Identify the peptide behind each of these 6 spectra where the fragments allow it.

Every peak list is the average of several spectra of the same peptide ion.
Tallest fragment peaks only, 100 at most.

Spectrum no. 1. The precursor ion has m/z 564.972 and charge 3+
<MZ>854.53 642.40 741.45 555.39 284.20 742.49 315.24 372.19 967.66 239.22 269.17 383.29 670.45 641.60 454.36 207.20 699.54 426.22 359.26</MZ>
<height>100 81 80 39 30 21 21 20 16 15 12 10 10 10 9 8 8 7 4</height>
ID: LAVAN[Deamidated]GAAGIIVSN[Deamidated]HGAR [probable, 90%]
Peak assignments:
b3	284.20
y5	555.39
y6	642.40
y7	741.45
y7 iso1	742.49
y8	854.53
y9	967.66

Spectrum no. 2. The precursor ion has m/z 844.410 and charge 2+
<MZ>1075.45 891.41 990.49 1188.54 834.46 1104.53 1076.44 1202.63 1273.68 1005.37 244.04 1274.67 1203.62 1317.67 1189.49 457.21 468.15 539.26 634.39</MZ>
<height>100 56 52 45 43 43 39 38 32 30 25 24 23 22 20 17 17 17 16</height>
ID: LDAAELAASEALDNER [uncertain, 60%]; else anything else [uncertain, 40%]
Peak assignments:
y10	1075.45
y10 iso1	1076.44
y11	1188.54
y11 iso1	1189.49
y12	1317.67

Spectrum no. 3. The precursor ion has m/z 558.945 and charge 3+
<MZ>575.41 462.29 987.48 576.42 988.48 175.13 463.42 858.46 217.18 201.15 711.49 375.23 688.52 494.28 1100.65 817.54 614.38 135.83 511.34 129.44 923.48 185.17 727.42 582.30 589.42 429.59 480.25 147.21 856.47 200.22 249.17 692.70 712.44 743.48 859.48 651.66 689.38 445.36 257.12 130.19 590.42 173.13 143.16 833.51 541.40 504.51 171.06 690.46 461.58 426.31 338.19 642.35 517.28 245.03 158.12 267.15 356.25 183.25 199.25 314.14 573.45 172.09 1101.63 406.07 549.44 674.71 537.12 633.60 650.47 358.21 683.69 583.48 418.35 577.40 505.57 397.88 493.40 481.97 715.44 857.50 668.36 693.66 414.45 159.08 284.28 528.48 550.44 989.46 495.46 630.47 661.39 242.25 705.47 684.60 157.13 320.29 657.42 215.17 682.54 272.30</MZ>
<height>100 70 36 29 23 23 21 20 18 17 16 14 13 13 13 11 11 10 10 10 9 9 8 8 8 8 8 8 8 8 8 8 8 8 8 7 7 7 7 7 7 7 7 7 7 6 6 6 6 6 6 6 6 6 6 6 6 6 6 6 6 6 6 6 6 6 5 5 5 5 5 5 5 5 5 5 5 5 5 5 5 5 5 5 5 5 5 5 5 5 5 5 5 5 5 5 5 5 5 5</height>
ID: MLEHAEM[Oxidation]EILSTVR [secure, 99%]
Peak assignments:
y1-H2O	157.13
y1-NH3	158.12
y1	175.13
a2	217.18
y3	375.23
b7++	429.59
y4-NH3	445.36
y4	462.29
y4 iso1	463.42
b8++	494.28
b4	511.34
y5	575.41
y5 iso1	576.42
b5	582.30
y6	688.52
y6 iso1	689.38
b6	711.49
b6 iso1	712.44
y7	817.54
b7	858.46
b7 iso1	859.48
b8	987.48
b8 iso1	988.48
b9	1100.65
b9 iso1	1101.63

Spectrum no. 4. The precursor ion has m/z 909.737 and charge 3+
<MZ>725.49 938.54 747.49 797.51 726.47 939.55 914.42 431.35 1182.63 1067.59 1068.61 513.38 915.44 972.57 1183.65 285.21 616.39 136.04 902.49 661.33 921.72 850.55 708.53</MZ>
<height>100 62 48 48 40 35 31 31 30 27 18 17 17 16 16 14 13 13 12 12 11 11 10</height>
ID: LDHFSFPGVGDEDEDEAAAFFQQR [probable, 90%]
Peak assignments:
y2-H2O	285.21
y3	431.35
b4	513.38
y5-NH3	708.53
y5	725.49
y5 iso1	726.47
b6	747.49
y7-NH3	850.55
y8	938.54
y8 iso1	939.55
a9	972.57
y9	1067.59
y9 iso1	1068.61
y10	1182.63
y10 iso1	1183.65

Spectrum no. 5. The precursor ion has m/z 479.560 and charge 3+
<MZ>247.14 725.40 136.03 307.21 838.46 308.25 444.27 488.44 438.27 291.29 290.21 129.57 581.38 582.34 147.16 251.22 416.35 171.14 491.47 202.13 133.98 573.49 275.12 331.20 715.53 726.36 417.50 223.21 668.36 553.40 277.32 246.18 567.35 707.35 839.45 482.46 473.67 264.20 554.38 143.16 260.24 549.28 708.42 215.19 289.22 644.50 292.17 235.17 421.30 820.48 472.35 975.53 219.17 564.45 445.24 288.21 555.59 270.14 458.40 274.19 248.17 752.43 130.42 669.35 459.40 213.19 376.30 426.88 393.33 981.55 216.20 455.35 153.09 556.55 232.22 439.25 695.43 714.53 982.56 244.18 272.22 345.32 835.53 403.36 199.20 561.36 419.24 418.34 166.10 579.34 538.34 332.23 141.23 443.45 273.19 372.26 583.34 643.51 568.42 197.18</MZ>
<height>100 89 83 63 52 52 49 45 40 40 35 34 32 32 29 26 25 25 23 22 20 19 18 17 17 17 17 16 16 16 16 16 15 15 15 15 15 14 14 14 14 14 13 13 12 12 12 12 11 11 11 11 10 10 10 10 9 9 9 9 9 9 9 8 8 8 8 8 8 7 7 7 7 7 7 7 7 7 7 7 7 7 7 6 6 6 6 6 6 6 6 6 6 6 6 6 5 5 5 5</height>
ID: QYGIHLGTEMC[Carbamidomethyl]K [secure, 99%]
Peak assignments:
immonium Y	136.03
y1	147.16
a2	264.20
b2-H2O	274.19
b2-NH3	275.12
y2-H2O	289.22
y2-NH3	290.21
y2	307.21
b3-H2O	331.20
y3	438.27
y3 iso1	439.25
b4-H2O	444.27
p-H2O+++	473.67
y8++	488.44
b9-H2O++	491.47
y4-H2O	549.28
y4	567.35
y4 iso1	568.42
y10++	573.49
b5-H2O	581.38
y5	668.36
y5 iso1	669.35
b6-NH3	695.43
y6	725.40
y6 iso1	726.36
y7	838.46
y7 iso1	839.45
y8	975.53
b9-H2O	981.55

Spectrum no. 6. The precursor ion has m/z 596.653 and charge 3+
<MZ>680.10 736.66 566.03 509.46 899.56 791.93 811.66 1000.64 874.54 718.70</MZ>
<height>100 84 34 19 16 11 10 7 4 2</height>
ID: MGQIEVLTGTQGEIRR [probable, 90%]
Peak assignments:
y9++	509.46
y10++	566.03
y12++	680.10
y13++	736.66
y14-NH3++ or y14-H2O++	791.93
y8-NH3	899.56
y9-NH3	1000.64

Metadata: Sample: Zea mays. Frag. method: HCD. Fragment masses are of low resolution, good to about 0.5 m/z.